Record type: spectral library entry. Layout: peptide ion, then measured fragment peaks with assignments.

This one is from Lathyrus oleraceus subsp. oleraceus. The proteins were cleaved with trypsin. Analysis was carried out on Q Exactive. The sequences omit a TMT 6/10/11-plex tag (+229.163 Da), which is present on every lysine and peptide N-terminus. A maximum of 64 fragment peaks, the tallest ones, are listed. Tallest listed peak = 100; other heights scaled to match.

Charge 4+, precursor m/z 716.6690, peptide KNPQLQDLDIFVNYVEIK
m/z 120.081 intensiteit 13 = immonium F
m/z 136.075 intensiteit 10 = immonium Y
m/z 197.128 intensiteit 1
m/z 201.123 intensiteit 2 = internal DL-CO
m/z 214.119 intensiteit 1 = internal VN
m/z 219.149 intensiteit 3
m/z 229.118 intensiteit 1 = internal DL
m/z 230.170 intensiteit 6 = cleaved tag
m/z 235.144 intensiteit 2
m/z 250.118 intensiteit 2
m/z 253.248 intensiteit 9
m/z 255.256 intensiteit 10
m/z 257.263 intensiteit 9
m/z 259.268 intensiteit 7
m/z 332.160 intensiteit 1
m/z 344.145 intensiteit 1 = internal DLD
m/z 376.275 intensiteit 13 = y1
m/z 489.360 intensiteit 11 = y2
m/z 528.847 intensiteit 2
m/z 587.430 intensiteit 1 = b1
m/z 600.393 intensiteit 2 = y3-H2O
m/z 618.402 intensiteit 15 = y3
m/z 633.367 intensiteit 2 = b7-NH3^2+
m/z 641.379 intensiteit 1
m/z 644.343 intensiteit 2
m/z 701.471 intensiteit 6 = b2
m/z 755.434 intensiteit 5
m/z 898.587 intensiteit 4 = a4
m/z 926.580 intensiteit 11 = b4
m/z 994.577 intensiteit 1 = y6
m/z 1011.666 intensiteit 3 = a5
m/z 1039.666 intensiteit 10 = b5
m/z 1167.725 intensiteit 9 = b6
m/z 1210.769 intensiteit 1
m/z 1282.751 intensiteit 35 = b7
m/z 1353.746 intensiteit 1
m/z 1395.842 intensiteit 6 = b8
m/z 1493.840 intensiteit 5 = b9-NH3
m/z 1510.865 intensiteit 100 = b9
m/z 1595.953 intensiteit 3 = a10
m/z 1623.949 intensiteit 15 = b10
m/z 1771.006 intensiteit 4 = b11
ID confidence: 0.99

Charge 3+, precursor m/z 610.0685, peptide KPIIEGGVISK
m/z 110.072 intensiteit 2
m/z 173.150 intensiteit 6
m/z 175.119 intensiteit 2
m/z 183.149 intensiteit 6 = internal PI-CO
m/z 186.153 intensiteit 4
m/z 188.159 intensiteit 2
m/z 211.144 intensiteit 6 = internal PI
m/z 230.170 intensiteit 52 = cleaved tag
m/z 247.197 intensiteit 5
m/z 248.181 intensiteit 3
m/z 253.248 intensiteit 100
m/z 255.251 intensiteit 72
m/z 257.262 intensiteit 33
m/z 259.267 intensiteit 23
m/z 297.156 intensiteit 2
m/z 308.192 intensiteit 3
m/z 309.188 intensiteit 2
m/z 311.239 intensiteit 2
m/z 313.243 intensiteit 2
m/z 315.260 intensiteit 2
m/z 351.312 intensiteit 3
m/z 376.275 intensiteit 15 = y1
m/z 415.285 intensiteit 2
m/z 430.299 intensiteit 2
m/z 432.307 intensiteit 9
m/z 443.306 intensiteit 2
m/z 455.323 intensiteit 2
m/z 463.308 intensiteit 28 = y2
m/z 559.433 intensiteit 23 = a1
m/z 576.393 intensiteit 13 = y3
m/z 576.870 intensiteit 2
m/z 586.425 intensiteit 2
m/z 587.428 intensiteit 32 = b1
m/z 613.879 intensiteit 2
m/z 614.455 intensiteit 2
m/z 642.451 intensiteit 2
m/z 666.381 intensiteit 2
m/z 675.460 intensiteit 3 = y4
m/z 684.479 intensiteit 7 = b2
m/z 732.480 intensiteit 4 = y5
m/z 755.532 intensiteit 2
m/z 769.568 intensiteit 42 = a3
m/z 789.502 intensiteit 13 = y6
m/z 797.565 intensiteit 30 = b3
m/z 809.622 intensiteit 2
m/z 857.597 intensiteit 2
m/z 882.652 intensiteit 15 = a4
m/z 900.533 intensiteit 2 = y7-H2O
m/z 910.650 intensiteit 13 = b4
m/z 918.545 intensiteit 9 = y7
m/z 1011.697 intensiteit 6 = a5
m/z 1031.629 intensiteit 5 = y8
m/z 1039.695 intensiteit 14 = b5
m/z 1096.713 intensiteit 16 = b6
m/z 1113.667 intensiteit 3
m/z 1125.741 intensiteit 3 = a7
m/z 1153.738 intensiteit 35 = b7
m/z 1217.806 intensiteit 3
m/z 1224.809 intensiteit 7 = a8
m/z 1241.765 intensiteit 9 = y10
m/z 1252.798 intensiteit 7 = b8
m/z 1517.952 intensiteit 2
m/z 1673.075 intensiteit 6
m/z 1828.198 intensiteit 13 = precursor
ID confidence: 0.99